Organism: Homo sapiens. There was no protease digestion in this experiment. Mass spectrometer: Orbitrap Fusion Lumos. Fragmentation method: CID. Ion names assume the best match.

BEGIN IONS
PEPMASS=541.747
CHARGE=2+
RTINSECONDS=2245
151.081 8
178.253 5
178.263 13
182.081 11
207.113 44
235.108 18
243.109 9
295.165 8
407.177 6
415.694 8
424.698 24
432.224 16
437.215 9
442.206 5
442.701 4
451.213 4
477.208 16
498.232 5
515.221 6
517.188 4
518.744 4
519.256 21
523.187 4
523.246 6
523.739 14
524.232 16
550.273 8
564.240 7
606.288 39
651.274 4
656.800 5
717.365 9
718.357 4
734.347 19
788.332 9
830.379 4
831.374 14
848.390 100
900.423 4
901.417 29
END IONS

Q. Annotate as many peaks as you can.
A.
m/z 848.390: y(7)
m/z 207.113: a(2)
m/z 606.288: y(5)
m/z 901.417: b(8)
m/z 424.698: y(7)²⁺
m/z 519.256: y(4)
m/z 734.347: y(6)
m/z 235.108: b(2)
m/z 432.224: y(3)
m/z 477.208: b(4)
m/z 182.081: y(1)
m/z 243.109: int. NQ
m/z 788.332: b(7)
m/z 295.165: y(2)
m/z 415.694: y(7)-H2O²⁺
m/z 564.240: b(5)
m/z 498.232: y(8)²⁺
m/z 442.206: b(8)-H2O²⁺
m/z 651.274: b(6)
m/z 830.379: y(7)-H2O
m/z 442.701: b(8)-NH3²⁺
m/z 451.213: b(8)²⁺

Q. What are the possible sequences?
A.
1. SFNQSSHLY: secure

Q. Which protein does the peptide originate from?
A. Zinc finger protein 235 (ZNF235, Q14590), residues 355 to 363.